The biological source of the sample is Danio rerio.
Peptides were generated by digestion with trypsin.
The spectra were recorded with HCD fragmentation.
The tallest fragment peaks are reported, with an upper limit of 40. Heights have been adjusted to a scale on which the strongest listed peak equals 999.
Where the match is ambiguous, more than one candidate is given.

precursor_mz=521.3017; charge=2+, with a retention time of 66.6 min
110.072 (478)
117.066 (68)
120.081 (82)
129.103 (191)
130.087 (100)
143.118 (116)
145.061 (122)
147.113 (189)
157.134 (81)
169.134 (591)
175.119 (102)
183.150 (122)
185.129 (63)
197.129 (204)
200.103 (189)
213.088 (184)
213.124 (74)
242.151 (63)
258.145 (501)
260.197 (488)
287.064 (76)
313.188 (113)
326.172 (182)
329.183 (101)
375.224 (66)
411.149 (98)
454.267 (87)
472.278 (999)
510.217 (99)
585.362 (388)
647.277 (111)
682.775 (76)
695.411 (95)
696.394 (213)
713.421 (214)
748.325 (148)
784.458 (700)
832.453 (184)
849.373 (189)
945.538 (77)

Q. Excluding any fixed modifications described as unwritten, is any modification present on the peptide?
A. No, nothing to report.

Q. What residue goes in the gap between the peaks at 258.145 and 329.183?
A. The gap amounts to 71.038; the matching residue is alanine (A) at residue mass 71.037.

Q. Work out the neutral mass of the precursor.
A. 1040.589 Da, where the mass equals 2 times (m/z − 1.00728).

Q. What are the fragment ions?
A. 147.113 is y1 +K, 260.197 is y2 +L, 375.224 is y3 +D, 472.278 is y4 +P, 585.362 is y5 +L, 713.421 is y6 +Q, 784.458 is y7 +A, 145.061 is b2 +SG, 258.145 is b3 +L, 329.183 is b4 +A, 129.103 is y1-18, 130.087 is y1-17, 454.267 is y4-18, 695.411 is y6-18, 696.394 is y6-17, 117.066 is a2, 157.134 is int LA-28, 185.129 is int LA, 200.103 is int AQ, 213.088 is int PD, 242.151 is int QL, 313.188 is int LAQ, 326.172 is int LPD

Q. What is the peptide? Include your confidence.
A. SGLAQLPDLK [confident, 99%]

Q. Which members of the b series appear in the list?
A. b2, b3 and b4.